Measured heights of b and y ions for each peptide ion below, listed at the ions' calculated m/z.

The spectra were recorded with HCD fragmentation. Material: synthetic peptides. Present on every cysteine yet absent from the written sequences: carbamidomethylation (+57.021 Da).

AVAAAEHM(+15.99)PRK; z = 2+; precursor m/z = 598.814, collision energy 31
> Peak: 147.113 / 30 = y(1)
> Peak: 171.113 / 56 = b(2)
> Peak: 242.150 / 71 = b(3)
> Peak: 313.187 / 30 = b(4)
> Peak: 342.684 / 10 = y(5)++
> Peak: 384.224 / 8 = b(5)
> Peak: 400.267 / 32 = y(3)
> Peak: 407.205 / 5 = y(6)++
> Peak: 442.724 / 27 = y(7)++
> Peak: 478.243 / 60 = y(8)++
> Peak: 513.267 / 10 = b(6)
> Peak: 513.761 / 100 = y(9)++
> Peak: 547.302 / 19 = y(4)
> Peak: 563.295 / 22 = y(10)++
> Peak: 650.326 / 11 = b(7)
> Peak: 684.361 / 37 = y(5)
> Peak: 797.361 / 7 = b(8)
> Peak: 813.404 / 32 = y(6)
> Peak: 884.441 / 40 = y(7)
> Peak: 955.478 / 40 = y(8)
> Peak: 1026.515 / 40 = y(9)

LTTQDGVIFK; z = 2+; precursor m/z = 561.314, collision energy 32
> Peak: 147.113 / 22 = y(1)
> Peak: 215.139 / 41 = b(2)
> Peak: 294.181 / 46 = y(2)
> Peak: 403.724 / 8 = y(7)++
> Peak: 407.265 / 34 = y(3)
> Peak: 454.248 / 13 = y(8)++
> Peak: 504.772 / 3 = y(9)++
> Peak: 506.334 / 4 = y(4)
> Peak: 563.355 / 37 = y(5)
> Peak: 678.382 / 71 = y(6)
> Peak: 715.362 / 4 = b(7)
> Peak: 806.441 / 38 = y(7)
> Peak: 907.488 / 100 = y(8)
> Peak: 1008.536 / 40 = y(9)

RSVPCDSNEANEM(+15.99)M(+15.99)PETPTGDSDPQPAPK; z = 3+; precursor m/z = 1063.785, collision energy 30
> Peak: 244.140 / 6 = b(2)
> Peak: 244.166 / 32 = y(2)
> Peak: 343.209 / 64 = b(3)
> Peak: 412.255 / 41 = y(4)
> Peak: 523.222 / 4 = b(9)++
> Peak: 600.292 / 4 = b(5)
> Peak: 605.291 / 17 = y(12)++
> Peak: 615.762 / 5 = b(11)++
> Peak: 637.367 / 100 = y(6)
> Peak: 655.815 / 8 = y(13)++
> Peak: 680.283 / 29 = b(12)++
> Peak: 715.319 / 20 = b(6)
> Peak: 752.394 / 4 = y(7)
> Peak: 753.801 / 11 = b(13)++
> Peak: 768.862 / 18 = y(15)++
> Peak: 802.351 / 6 = b(7)
> Peak: 827.319 / 6 = b(14)++
> Peak: 839.426 / 10 = y(8)
> Peak: 916.394 / 8 = b(8)
> Peak: 954.453 / 3 = y(9)
> Peak: 1011.474 / 16 = y(10)
> Peak: 1045.437 / 24 = b(9)
> Peak: 1112.522 / 9 = y(11)
> Peak: 1116.474 / 20 = b(10)
> Peak: 1209.575 / 92 = y(12)
> Peak: 1230.517 / 20 = b(11)
> Peak: 1310.622 / 20 = y(13)
> Peak: 1359.559 / 19 = b(12)
> Peak: 1424.073 / 4 = y(26)++
> Peak: 1439.665 / 3 = y(14)
> Peak: 1506.595 / 12 = b(13)
> Peak: 1536.718 / 38 = y(15)
> Peak: 1653.630 / 18 = b(14)
> Peak: 1980.773 / 3 = b(17)

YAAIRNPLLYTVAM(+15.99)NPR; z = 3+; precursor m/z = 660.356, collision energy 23
> Peak: 393.716 / 9 = b(7)++
> Peak: 450.259 / 27 = b(8)++
> Peak: 484.237 / 18 = y(8)++
> Peak: 506.801 / 36 = b(9)++
> Peak: 533.250 / 18 = y(4)
> Peak: 588.332 / 18 = b(10)++
> Peak: 604.287 / 100 = y(5)
> Peak: 638.856 / 27 = b(11)++
> Peak: 703.356 / 36 = y(6)
> Peak: 804.403 / 45 = y(7)
> Peak: 872.980 / 9 = y(15)++
> Peak: 899.510 / 27 = b(8)
> Peak: 967.467 / 45 = y(8)
> Peak: 1012.594 / 36 = b(9)
> Peak: 1080.551 / 18 = y(9)

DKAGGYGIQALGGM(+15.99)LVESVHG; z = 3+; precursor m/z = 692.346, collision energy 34
> Peak: 200.103 / 10 = y(4)++
> Peak: 213.098 / 100 = y(2)
> Peak: 244.129 / 19 = b(2)
> Peak: 312.167 / 15 = y(3)
> Peak: 315.166 / 7 = b(3)
> Peak: 372.188 / 6 = b(4)
> Peak: 399.199 / 32 = y(4)
> Peak: 444.218 / 12 = y(8)++
> Peak: 445.722 / 16 = b(9)++
> Peak: 481.241 / 16 = b(10)++
> Peak: 501.240 / 6 = y(10)++
> Peak: 528.241 / 50 = y(5)
> Peak: 592.273 / 12 = b(6)
> Peak: 593.300 / 6 = y(12)++
> Peak: 627.310 / 56 = y(6)
> Peak: 649.294 / 48 = b(7)
> Peak: 657.330 / 6 = y(13)++
> Peak: 740.394 / 35 = y(7)
> Peak: 762.378 / 47 = b(8)
> Peak: 887.429 / 7 = y(8)
> Peak: 890.437 / 29 = b(9)
> Peak: 944.451 / 23 = y(9)
> Peak: 961.474 / 48 = b(10)
> Peak: 1001.472 / 61 = y(10)
> Peak: 1074.558 / 7 = b(11)
> Peak: 1114.556 / 9 = y(11)
> Peak: 1185.593 / 7 = y(12)
> Peak: 1188.601 / 6 = b(13)

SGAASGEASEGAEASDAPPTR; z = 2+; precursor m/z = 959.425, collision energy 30
> Peak: 145.061 / 5 = b(2)
> Peak: 175.119 / 3 = y(1)
> Peak: 216.098 / 34 = b(3)
> Peak: 287.135 / 17 = b(4)
> Peak: 373.219 / 10 = y(3)
> Peak: 374.167 / 9 = b(5)
> Peak: 431.188 / 2 = b(6)
> Peak: 470.272 / 100 = y(4)
> Peak: 541.309 / 75 = y(5)
> Peak: 560.231 / 20 = b(7)
> Peak: 631.268 / 15 = b(8)
> Peak: 656.336 / 12 = y(6)
> Peak: 718.300 / 2 = b(9)
> Peak: 743.368 / 26 = y(7)
> Peak: 814.405 / 34 = y(8)
> Peak: 847.343 / 3 = b(10)
> Peak: 904.364 / 3 = b(11)
> Peak: 943.448 / 35 = y(9)
> Peak: 975.401 / 2 = b(12)
> Peak: 1014.485 / 20 = y(10)
> Peak: 1071.506 / 85 = y(11)
> Peak: 1104.444 / 4 = b(13)
> Peak: 1175.481 / 2 = b(14)
> Peak: 1200.549 / 34 = y(12)
> Peak: 1287.581 / 72 = y(13)
> Peak: 1358.618 / 53 = y(14)
> Peak: 1377.540 / 2 = b(16)
> Peak: 1487.661 / 10 = y(15)
> Peak: 1544.682 / 23 = y(16)
> Peak: 1545.630 / 6 = b(18)
> Peak: 1631.714 / 12 = y(17)

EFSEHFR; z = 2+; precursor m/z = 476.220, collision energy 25
> Peak: 175.119 / 15 = y(1)
> Peak: 277.118 / 13 = b(2)
> Peak: 294.648 / 6 = y(4)++
> Peak: 322.187 / 42 = y(2)
> Peak: 338.164 / 40 = y(5)++
> Peak: 364.150 / 2 = b(3)
> Peak: 411.698 / 34 = y(6)++
> Peak: 459.246 / 50 = y(3)
> Peak: 588.289 / 22 = y(4)
> Peak: 630.252 / 3 = b(5)
> Peak: 675.321 / 100 = y(5)
> Peak: 777.320 / 2 = b(6)
> Peak: 822.389 / 6 = y(6)

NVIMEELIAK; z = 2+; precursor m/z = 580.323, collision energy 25
> Peak: 147.113 / 2 = y(1)
> Peak: 214.119 / 48 = b(2)
> Peak: 218.150 / 4 = y(2)
> Peak: 327.203 / 16 = b(3)
> Peak: 331.234 / 2 = y(3)
> Peak: 444.318 / 1 = y(4)
> Peak: 473.768 / 6 = y(8)++
> Peak: 573.361 / 4 = y(5)
> Peak: 702.403 / 14 = y(6)
> Peak: 833.444 / 55 = y(7)
> Peak: 946.528 / 100 = y(8)

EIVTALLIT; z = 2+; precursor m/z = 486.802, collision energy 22
> Peak: 120.066 / 69 = y(1)
> Peak: 233.150 / 32 = y(2)
> Peak: 243.134 / 8 = b(2)
> Peak: 346.234 / 6 = y(3)
> Peak: 514.287 / 8 = b(5)
> Peak: 627.371 / 68 = b(6)
> Peak: 740.455 / 100 = b(7)
> Peak: 853.539 / 12 = b(8)

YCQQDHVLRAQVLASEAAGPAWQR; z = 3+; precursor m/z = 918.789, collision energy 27
> Peak: 175.119 / 27 = y(1)
> Peak: 324.101 / 27 = b(2)
> Peak: 636.301 / 18 = b(10)++
> Peak: 657.347 / 45 = y(5)
> Peak: 700.330 / 64 = b(11)++
> Peak: 714.368 / 91 = y(6)
> Peak: 749.865 / 100 = b(12)++
> Peak: 785.405 / 55 = y(7)
> Peak: 806.407 / 64 = b(13)++
> Peak: 832.304 / 18 = b(6)
> Peak: 841.925 / 55 = b(14)++
> Peak: 856.442 / 73 = y(8)
> Peak: 885.441 / 36 = b(15)++
> Peak: 912.497 / 27 = y(17)++
> Peak: 931.373 / 27 = b(7)
> Peak: 949.963 / 45 = b(16)++
> Peak: 962.032 / 27 = y(18)++
> Peak: 985.485 / 91 = y(9)
> Peak: 1021.000 / 64 = b(18)++
> Peak: 1030.561 / 55 = y(19)++
> Peak: 1044.457 / 18 = b(8)
> Peak: 1049.510 / 18 = b(19)++
> Peak: 1072.517 / 82 = y(10)
> Peak: 1088.074 / 18 = y(20)++
> Peak: 1143.554 / 64 = y(11)
> Peak: 1152.104 / 18 = y(21)++
> Peak: 1216.133 / 18 = y(22)++
> Peak: 1256.638 / 55 = y(12)
> Peak: 1498.722 / 18 = b(12)

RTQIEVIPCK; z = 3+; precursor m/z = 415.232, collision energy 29
> Peak: 147.113 / 3 = y(1)
> Peak: 193.611 / 2 = b(3)++
> Peak: 202.602 / 3 = y(3)++
> Peak: 258.156 / 6 = b(2)
> Peak: 307.143 / 18 = y(2)
> Peak: 314.674 / 3 = b(5)++
> Peak: 386.215 / 48 = b(3)
> Peak: 404.196 / 100 = y(3)
> Peak: 499.299 / 28 = b(4)
> Peak: 517.280 / 12 = y(4)
> Peak: 616.349 / 9 = y(5)
> Peak: 628.341 / 37 = b(5)
> Peak: 727.410 / 23 = b(6)
> Peak: 745.391 / 4 = y(6)